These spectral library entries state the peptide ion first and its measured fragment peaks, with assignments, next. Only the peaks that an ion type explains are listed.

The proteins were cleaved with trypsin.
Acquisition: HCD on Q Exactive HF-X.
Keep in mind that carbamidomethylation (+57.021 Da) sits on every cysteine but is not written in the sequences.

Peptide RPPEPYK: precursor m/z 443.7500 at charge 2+
-----
112.0889; 44 <imm. R-NH3>
129.1043; 440 <y1-H2O+>
130.0883; 374 <y1-NH3+>
136.0777; 305 <imm. Y>
147.1150; 540 <y1+>
227.1063; 26 <int. PE>
233.1317; 132 <int. PY-CO>
240.6359; 73 <b4++>
254.1649; 80 <b2+>
261.1273; 81 <int. PY>
289.1638; 58 <b5++>
292.1709; 26 <y2-H2O+>
310.1806; 133 <y2+>
324.1584; 34 <int. PPE>
365.6975; 29 <y6++>
407.2348; 316 <y3+>
421.2120; 56 <int. PPEP>
434.7467; 42 <prec-H2O++>
452.2684; 152 <a4+>
463.2359; 39 <b4-NH3+>
480.2635; 1000 <b4+>
577.3172; 143 <b5+>
633.3301; 34 <y5+>
712.3878; 395 <a6+>
730.3848; 108 <y6+>
740.3827; 436 <b6+>
-----
Confidence: 95%

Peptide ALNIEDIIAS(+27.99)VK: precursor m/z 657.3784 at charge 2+
-----
129.1041; 67 <y1-H2O+>
130.0878; 45 <y1-NH3+>
147.1148; 76 <y1+>
157.1358; 1000 <a2+>
185.1313; 594 <b2+>
200.1423; 574 <int. LN-CO>
201.1263; 201 <int. DI-CO>
228.1377; 349 <int. LN>
229.1210; 269 <int. DI>
243.1376; 36 <int. IE>
246.1843; 46 <y2+>
299.1756; 800 <b3+>
340.1548; 33 <int. IED-H2O>
342.2065; 34 <int. DII>
343.2021; 86 <y3-H2O+>
357.1802; 65 <int. NIE>
358.1670; 100 <int. IED>
361.2126; 104 <y3+>
384.2688; 133 <a4+>
412.2612; 82 <b4+>
432.2500; 258 <y4+>
471.2497; 65 <int. IEDI>
472.2106; 51 <int. NIED>
524.2755; 47 <b5-NH3+>
541.3057; 35 <b5+>
545.3357; 193 <y5+>
752.3938; 32 <b7-NH3+>
773.4516; 401 <y7+>
884.4830; 75 <y8-H2O+>
902.4951; 892 <y8+>
1015.5810; 339 <y9+>
1112.5961; 86 <y10-NH3+>
1129.6270; 353 <y10+>
-----
Confidence: 90%